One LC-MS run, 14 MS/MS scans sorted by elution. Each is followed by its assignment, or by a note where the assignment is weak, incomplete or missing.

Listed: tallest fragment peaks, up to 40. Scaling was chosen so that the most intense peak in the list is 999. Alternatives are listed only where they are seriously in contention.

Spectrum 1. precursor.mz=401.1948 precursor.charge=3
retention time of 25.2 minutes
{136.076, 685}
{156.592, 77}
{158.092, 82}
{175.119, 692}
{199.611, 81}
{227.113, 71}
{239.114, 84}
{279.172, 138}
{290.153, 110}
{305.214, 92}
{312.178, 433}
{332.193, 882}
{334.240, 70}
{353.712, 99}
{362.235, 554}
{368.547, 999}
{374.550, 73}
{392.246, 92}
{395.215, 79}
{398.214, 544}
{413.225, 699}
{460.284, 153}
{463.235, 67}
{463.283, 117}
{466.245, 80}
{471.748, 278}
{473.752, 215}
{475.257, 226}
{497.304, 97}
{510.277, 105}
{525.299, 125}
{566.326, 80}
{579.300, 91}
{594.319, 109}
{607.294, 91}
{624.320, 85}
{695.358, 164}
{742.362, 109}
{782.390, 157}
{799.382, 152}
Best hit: (+304.21)-GYS(+79.97)PTHR (confidence 0.99)
Modified residues: a TMTpro tag on the N-terminus and phosphorylation on S3 | Calculated monoisotopic mass: 1200.5613 Da | Cleavages seen: 6 of 6 | Species: Homo sapiens
Interpreted peaks:
ion	m/z
imm Y	136.08
y2++	156.59
y1-NH3	158.09
y1	175.12
TH internal	239.11
y5-H3PO4++	290.15
cleaved tag	305.21
y2	312.18
a1	334.24
b1	362.24
y3-H2O	395.22
y3	413.23
a2	497.30
y4	510.28
b2	525.30
y5-H3PO4	579.30
b3-H3PO4	594.32
y6-H3PO4	742.36

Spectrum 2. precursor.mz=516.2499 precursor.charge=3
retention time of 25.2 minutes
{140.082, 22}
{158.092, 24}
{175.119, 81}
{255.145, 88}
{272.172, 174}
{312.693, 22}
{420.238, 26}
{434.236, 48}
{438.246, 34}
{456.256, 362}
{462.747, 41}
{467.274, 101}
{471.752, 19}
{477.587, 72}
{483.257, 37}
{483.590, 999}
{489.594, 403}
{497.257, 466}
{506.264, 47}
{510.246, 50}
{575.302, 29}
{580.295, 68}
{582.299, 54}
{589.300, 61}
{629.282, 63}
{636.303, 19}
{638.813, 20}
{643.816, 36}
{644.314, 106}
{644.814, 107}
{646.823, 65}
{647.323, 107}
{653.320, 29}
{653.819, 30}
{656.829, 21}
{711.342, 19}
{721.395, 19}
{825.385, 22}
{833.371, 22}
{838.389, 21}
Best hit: (+304.21)-YRNEGS(+79.97)PSPR (confidence 0.98)
Modified residues: a TMTpro tag on the N-terminus and phosphorylation on S6 | Calculated monoisotopic mass: 1545.7262 Da | Cleavages seen: 6 of 9 | Species: Homo sapiens
Interpreted peaks:
ion	m/z
y1-NH3	158.09
y1	175.12
y2-NH3	255.15
y2	272.17
b2++	312.69
b4++	434.24
y4-H2O	438.25
y4	456.26
b5++	462.75
precursor-H3PO4+++	483.59
b6-H3PO4++	497.26
precursor-H2O+++	510.25
y6-H3PO4	582.30
b8-H3PO4++	589.30
b8-H2O++	629.28
y7-H3PO4	711.34
b3-NH3	721.40
y8-H3PO4	825.39

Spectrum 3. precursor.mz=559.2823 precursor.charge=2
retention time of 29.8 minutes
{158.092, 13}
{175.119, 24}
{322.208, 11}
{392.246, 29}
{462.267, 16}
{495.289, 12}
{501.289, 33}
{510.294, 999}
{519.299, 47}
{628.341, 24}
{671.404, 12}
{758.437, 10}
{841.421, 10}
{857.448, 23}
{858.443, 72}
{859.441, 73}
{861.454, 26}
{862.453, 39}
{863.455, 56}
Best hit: (+304.21)-SPS(+79.97)LSSR (confidence 0.85); else (+304.21)-S(+79.97)PSLSSR (confidence 0.10)
Modified residues: a TMTpro tag on the N-terminus and phosphorylation on S3 | Calculated monoisotopic mass: 1116.5501 Da | Cleavages seen: 3 of 6 | Species: Homo sapiens
Interpreted peaks (best match):
ion	m/z
y1-NH3	158.09
y1	175.12
b1	392.25
y4	462.27
precursor-H3PO4++	510.29
y6-H3PO4	628.34
b4-H3PO4	671.40
b5-H3PO4	758.44

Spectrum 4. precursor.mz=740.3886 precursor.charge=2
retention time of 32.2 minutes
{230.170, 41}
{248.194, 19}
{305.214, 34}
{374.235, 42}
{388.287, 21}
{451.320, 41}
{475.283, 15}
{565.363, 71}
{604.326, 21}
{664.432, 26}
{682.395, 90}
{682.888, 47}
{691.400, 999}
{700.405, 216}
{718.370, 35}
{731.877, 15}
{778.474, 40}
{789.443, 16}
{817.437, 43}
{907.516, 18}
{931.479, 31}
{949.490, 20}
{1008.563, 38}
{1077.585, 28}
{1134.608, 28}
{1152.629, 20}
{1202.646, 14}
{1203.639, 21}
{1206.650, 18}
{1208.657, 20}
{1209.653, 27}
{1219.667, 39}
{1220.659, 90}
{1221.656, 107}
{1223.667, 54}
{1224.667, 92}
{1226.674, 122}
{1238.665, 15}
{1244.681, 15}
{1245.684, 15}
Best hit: (+304.21)-S(+79.97)TENVNK(+304.21) (confidence 0.99)
Modified residues: a TMTpro tag on the N-terminus, phosphorylation on S1 and a TMTpro tag on K7 | Calculated monoisotopic mass: 1478.7627 Da | Cleavages seen: 6 of 6 | Species: Homo sapiens
Interpreted peaks:
ion	m/z
cleaved tag	305.21
y1	451.32
b2-H3PO4	475.28
y2	565.36
b3-H3PO4	604.33
y3	664.43
precursor-H3PO4++	691.40
b4-H3PO4	718.37
precursor-NH3++	731.88
y4	778.47
b5-H3PO4	817.44
y5	907.52
b6-H3PO4	931.48
y6	1008.56

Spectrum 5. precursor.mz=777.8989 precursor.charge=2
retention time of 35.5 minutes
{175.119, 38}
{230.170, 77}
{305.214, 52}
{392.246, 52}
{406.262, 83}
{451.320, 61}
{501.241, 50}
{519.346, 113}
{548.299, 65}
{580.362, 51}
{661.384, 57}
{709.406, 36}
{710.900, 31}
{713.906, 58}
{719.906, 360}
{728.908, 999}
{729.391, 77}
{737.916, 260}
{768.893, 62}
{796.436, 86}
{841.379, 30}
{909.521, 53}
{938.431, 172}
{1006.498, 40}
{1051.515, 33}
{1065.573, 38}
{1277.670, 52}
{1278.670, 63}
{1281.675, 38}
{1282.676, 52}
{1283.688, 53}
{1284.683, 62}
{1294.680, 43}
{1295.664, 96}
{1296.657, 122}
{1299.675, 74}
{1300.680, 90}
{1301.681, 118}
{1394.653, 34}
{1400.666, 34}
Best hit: (+304.21)-SSS(+79.97)ISEEK(+304.21) (confidence 0.60); else (+304.21)-SS(+79.97)SISEEK(+304.21) (confidence 0.35)
Species: Homo sapiens
Interpreted peaks (best match):
ion	m/z
cleaved tag	305.21
b1	392.25
y1	451.32
b3-H3PO4	548.30
y2	580.36
b4-H3PO4	661.38
y3	709.41
precursor-H3PO4++	728.91
precursor-H2O++	768.89
y4	796.44
y5	909.52
b7-H3PO4	1006.50
y7-H3PO4	1065.57

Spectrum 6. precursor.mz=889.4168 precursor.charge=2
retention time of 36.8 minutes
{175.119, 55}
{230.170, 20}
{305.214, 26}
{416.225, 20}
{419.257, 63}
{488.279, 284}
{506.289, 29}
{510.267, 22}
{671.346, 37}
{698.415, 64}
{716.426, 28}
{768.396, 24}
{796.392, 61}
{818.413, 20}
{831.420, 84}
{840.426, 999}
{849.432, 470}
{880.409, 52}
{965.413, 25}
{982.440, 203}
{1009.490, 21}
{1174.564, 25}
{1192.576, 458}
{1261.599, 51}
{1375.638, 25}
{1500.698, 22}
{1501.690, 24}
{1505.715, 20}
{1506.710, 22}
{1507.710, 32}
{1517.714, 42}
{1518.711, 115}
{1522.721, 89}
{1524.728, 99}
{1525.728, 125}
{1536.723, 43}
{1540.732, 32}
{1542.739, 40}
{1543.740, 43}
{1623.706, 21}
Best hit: (+304.21)-NS(+79.97)PLPNC(+57.02)TYATR (confidence 0.90)
Modified residues: a TMTpro tag on the N-terminus, phosphorylation on S2 and carbamidomethylation on C7 | Calculated monoisotopic mass: 1776.8191 Da | Cleavages seen: 5 of 11 | Species: Homo sapiens
Interpreted peaks:
ion	m/z
y1	175.12
cleaved tag	305.21
b1	419.26
b2-H3PO4	488.28
y4	510.27
b4-H3PO4	698.42
a4	768.40
b4	796.39
precursor-H3PO4++	840.43
precursor-H2O++	880.41
y8-NH3	965.41
y8	982.44
y10-H2O	1174.56
y10	1192.58
y11-H3PO4	1261.60

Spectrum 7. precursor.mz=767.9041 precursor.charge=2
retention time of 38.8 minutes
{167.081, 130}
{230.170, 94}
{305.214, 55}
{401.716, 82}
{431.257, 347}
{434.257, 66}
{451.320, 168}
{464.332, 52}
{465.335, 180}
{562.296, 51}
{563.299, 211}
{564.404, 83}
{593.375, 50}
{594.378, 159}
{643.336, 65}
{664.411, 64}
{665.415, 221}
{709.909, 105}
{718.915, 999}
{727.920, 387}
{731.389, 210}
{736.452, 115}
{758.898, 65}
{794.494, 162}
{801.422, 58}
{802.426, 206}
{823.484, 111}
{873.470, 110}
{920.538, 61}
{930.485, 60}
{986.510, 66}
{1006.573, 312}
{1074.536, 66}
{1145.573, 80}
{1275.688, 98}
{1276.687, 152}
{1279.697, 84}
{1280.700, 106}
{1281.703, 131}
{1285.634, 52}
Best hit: (+304.21)-GS(+79.97)PDTEIK(+304.21) (confidence 0.99)
Modified residues: a TMTpro tag on the N-terminus, phosphorylation on S2 and a TMTpro tag on K8 | Calculated monoisotopic mass: 1533.7937 Da | Cleavages seen: 4 of 7 | Species: Homo sapiens
Interpreted peaks:
ion	m/z
cleaved tag	305.21
b2-H3PO4	431.26
y1	451.32
y2	564.40
b4-H3PO4	643.34
precursor-H3PO4++	718.92
precursor-H2O++	758.90
y4	794.49
b7-H3PO4	986.51
y6	1006.57

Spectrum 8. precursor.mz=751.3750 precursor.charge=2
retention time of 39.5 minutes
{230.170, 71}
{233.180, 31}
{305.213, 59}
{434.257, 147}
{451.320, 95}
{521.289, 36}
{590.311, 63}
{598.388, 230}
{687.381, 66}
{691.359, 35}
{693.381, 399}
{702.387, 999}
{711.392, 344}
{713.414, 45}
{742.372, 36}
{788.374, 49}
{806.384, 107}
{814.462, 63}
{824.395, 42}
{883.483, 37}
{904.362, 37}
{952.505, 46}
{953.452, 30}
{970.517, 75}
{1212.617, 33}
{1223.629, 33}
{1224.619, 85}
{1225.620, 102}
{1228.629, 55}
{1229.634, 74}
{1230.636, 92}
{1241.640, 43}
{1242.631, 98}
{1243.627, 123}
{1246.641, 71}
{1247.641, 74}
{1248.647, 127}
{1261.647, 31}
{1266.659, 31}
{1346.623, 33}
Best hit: (+304.21)-ESS(+79.97)TDFK(+304.21) (confidence 0.95)
Modified residues: a TMTpro tag on the N-terminus, phosphorylation on S3 and a TMTpro tag on K7 | Calculated monoisotopic mass: 1500.7358 Da | Cleavages seen: 6 of 6 | Species: Homo sapiens
Interpreted peaks:
ion	m/z
cleaved tag	305.21
b1	434.26
y1	451.32
b2	521.29
b3-H3PO4	590.31
y2	598.39
b4-H3PO4	691.36
precursor-H3PO4++	702.39
y3	713.41
precursor-H2O++	742.37
b5-H3PO4	806.38
y4	814.46
y5-H3PO4	883.48
b5	904.36
b6-H3PO4	953.45
y6-H3PO4	970.52

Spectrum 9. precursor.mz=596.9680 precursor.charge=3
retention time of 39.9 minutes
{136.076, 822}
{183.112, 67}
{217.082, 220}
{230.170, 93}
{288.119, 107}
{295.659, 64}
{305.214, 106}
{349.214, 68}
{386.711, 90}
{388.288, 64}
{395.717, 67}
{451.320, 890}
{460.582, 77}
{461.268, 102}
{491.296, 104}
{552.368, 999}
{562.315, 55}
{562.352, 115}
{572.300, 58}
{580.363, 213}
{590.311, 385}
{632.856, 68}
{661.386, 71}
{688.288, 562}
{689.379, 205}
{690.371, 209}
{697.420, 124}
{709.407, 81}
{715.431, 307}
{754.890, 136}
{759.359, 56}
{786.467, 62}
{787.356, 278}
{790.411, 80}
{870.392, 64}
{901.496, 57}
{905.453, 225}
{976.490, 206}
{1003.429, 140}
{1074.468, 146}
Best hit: (+304.21)-S(+79.97)SEVTDAYTK(+304.21) (confidence 0.70); else (+304.21)-SS(+79.97)EVTDAYTK(+304.21) (confidence 0.30)
Species: Homo sapiens
Interpreted peaks (best match):
ion	m/z
imm Y	136.08
SE internal	217.08
TDA internal	288.12
cleaved tag	305.21
y3-H2O++	349.21
y1	451.32
b2-H3PO4	461.27
y2	552.37
b3-H3PO4	590.31
b3	688.29
b4-H3PO4	689.38
y3-H2O	697.42
y3	715.43
a4	759.36
y4	786.47
b4	787.36
b5-H2O	870.39
y5	901.50
b6-H3PO4	905.45
b7-H3PO4	976.49
b6	1003.43
b7	1074.47

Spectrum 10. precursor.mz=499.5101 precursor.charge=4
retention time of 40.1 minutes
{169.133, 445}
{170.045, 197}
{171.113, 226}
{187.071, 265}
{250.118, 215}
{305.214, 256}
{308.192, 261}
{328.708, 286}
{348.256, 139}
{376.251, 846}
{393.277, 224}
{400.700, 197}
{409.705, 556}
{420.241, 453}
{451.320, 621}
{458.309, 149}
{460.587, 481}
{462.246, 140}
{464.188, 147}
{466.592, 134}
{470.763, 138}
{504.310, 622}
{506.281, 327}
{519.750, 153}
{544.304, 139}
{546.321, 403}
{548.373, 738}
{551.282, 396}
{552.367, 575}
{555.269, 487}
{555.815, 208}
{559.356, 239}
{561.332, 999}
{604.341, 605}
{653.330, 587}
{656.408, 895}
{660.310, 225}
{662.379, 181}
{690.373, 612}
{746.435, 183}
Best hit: (+304.21)-AQGEPVAGHES(+79.97)PK(+304.21) (confidence 0.99)
Modified residues: a TMTpro tag on the N-terminus, phosphorylation on S11 and a TMTpro tag on K13 | Calculated monoisotopic mass: 1994.0120 Da | Cleavages seen: 8 of 12 | Species: Homo sapiens
Interpreted peaks:
ion	m/z
VA internal	171.11
GE internal	187.07
cleaved tag	305.21
a1	348.26
b1	376.25
y1	451.32
PVAGH internal	462.25
y6-H3PO4++	470.76
b2	504.31
y7-H3PO4++	506.28
y6++	519.75
b3-NH3	544.30
y2	548.37
y7++	555.27
y8-H3PO4++	555.82
b3	561.33
y9-H3PO4++	604.34
y9++	653.33
a4	662.38
b4	690.37
y4-H3PO4	746.44

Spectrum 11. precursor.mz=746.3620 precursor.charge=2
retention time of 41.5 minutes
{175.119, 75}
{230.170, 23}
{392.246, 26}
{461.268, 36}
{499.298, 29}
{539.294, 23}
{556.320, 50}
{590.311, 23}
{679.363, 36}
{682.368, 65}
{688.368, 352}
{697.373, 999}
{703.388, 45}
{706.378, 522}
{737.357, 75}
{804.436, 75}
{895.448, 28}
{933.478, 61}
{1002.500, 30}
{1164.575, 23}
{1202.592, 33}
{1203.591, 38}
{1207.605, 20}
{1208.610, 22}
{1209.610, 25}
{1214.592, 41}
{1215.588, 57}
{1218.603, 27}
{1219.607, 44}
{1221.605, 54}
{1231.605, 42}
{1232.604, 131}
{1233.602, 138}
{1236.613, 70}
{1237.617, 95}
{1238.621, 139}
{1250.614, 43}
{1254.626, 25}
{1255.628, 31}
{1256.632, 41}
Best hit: (+304.21)-SS(+79.97)ETFGPAGVR (confidence 0.95)
Modified residues: a TMTpro tag on the N-terminus and phosphorylation on S2 | Calculated monoisotopic mass: 1490.7091 Da | Cleavages seen: 7 of 10 | Species: Homo sapiens
Interpreted peaks:
ion	m/z
y1	175.12
b1	392.25
b2-H3PO4	461.27
y5	499.30
y6-NH3	539.29
y6	556.32
b3-H3PO4	590.31
precursor-H3PO4++	697.37
y7	703.39
precursor-H2O++	737.36
y8	804.44
b6-H3PO4	895.45
y9	933.48
y10-H3PO4	1002.50

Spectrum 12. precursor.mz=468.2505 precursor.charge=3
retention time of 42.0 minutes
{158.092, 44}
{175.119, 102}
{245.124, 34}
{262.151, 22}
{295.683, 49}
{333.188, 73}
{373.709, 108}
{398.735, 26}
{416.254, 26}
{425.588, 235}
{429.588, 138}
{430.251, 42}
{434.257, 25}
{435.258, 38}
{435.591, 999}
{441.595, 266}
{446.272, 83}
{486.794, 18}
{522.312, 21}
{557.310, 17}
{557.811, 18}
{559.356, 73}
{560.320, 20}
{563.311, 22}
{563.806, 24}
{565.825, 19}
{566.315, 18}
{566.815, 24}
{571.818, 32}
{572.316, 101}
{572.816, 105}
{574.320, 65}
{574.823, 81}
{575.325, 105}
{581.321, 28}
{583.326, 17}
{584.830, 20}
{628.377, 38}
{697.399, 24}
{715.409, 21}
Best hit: (+304.21)-ERSS(+79.97)LLASR (confidence 0.65); else (+304.21)-ERS(+79.97)SLLASR (confidence 0.30)
Species: Homo sapiens
Interpreted peaks (best match):
ion	m/z
y1-NH3	158.09
y1	175.12
y2-NH3	245.12
y2	262.15
b2++	295.68
y3	333.19
b4-H3PO4++	373.71
b5-H3PO4++	430.25
b1	434.26
precursor-H3PO4+++	435.59
y4	446.27
b6-H3PO4++	486.79
b7-H3PO4++	522.31
y5	559.36
b8-H3PO4++	565.83
y6-H3PO4	628.38
y7-H3PO4	715.41

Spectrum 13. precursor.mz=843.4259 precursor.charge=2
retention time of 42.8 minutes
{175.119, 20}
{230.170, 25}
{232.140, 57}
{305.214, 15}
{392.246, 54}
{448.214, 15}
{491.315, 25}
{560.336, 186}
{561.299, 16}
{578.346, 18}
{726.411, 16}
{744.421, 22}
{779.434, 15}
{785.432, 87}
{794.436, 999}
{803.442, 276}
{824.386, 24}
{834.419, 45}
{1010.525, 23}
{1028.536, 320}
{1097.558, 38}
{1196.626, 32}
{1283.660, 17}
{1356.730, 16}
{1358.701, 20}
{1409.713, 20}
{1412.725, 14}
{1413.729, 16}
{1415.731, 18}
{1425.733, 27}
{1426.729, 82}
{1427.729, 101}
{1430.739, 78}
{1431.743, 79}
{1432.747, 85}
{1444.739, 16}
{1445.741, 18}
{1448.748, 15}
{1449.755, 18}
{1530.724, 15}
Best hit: (+304.21)-SVS(+79.97)PSPSVLSEGR (confidence 0.95)
Modified residues: a TMTpro tag on the N-terminus and phosphorylation on S3 | Calculated monoisotopic mass: 1684.8358 Da | Cleavages seen: 7 of 12 | Species: Homo sapiens
Interpreted peaks:
ion	m/z
y1	175.12
y2	232.14
cleaved tag	305.21
b1	392.25
y4	448.21
b2	491.32
b3-H3PO4	560.34
y5	561.30
b5-H3PO4	744.42
precursor-H3PO4++	794.44
b5-H2O	824.39
precursor-H2O++	834.42
y10-H2O	1010.53
y10	1028.54
y11-H3PO4	1097.56
y12-H3PO4	1196.63
b11-H3PO4	1356.73

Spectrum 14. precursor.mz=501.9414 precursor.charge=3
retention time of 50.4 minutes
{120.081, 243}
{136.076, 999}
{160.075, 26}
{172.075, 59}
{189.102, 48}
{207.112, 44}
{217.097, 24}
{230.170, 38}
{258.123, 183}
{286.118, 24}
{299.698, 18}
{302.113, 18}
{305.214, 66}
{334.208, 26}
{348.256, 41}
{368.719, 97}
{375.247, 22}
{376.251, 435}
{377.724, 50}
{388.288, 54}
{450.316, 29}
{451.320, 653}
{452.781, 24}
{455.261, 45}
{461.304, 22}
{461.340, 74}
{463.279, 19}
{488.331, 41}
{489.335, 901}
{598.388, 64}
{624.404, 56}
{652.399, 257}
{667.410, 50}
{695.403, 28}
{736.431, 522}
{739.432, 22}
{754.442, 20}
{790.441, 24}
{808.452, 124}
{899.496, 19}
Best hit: (+304.21)-AIYSS(+79.97)FK(+304.21) (confidence 0.99)
Modified residues: a TMTpro tag on the N-terminus, phosphorylation on S5 and a TMTpro tag on K7 | Calculated monoisotopic mass: 1502.8031 Da | Cleavages seen: 6 of 6 | Species: Homo sapiens
Interpreted peaks:
ion	m/z
imm F	120.08
imm Y	136.08
y2++	299.70
cleaved tag	305.21
y3-H3PO4++	334.21
a1	348.26
b1	376.25
y4-H3PO4++	377.72
y1	451.32
a2	461.34
b2	489.34
y2	598.39
a3	624.40
b3	652.40
y3-H3PO4	667.41
b4	739.43
y4-H3PO4	754.44
b5-H3PO4	808.45

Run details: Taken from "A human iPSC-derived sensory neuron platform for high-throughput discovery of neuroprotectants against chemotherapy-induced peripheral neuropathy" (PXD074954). The sample was prepared from Homo sapiens. Sample details: run type: fraction series; extract: Fe-NTA phosphopeptide enrichment; fraction: 11. The digest was prepared with trypsin. Fragmentation by HCD; spectra measured on Orbitrap Ascend.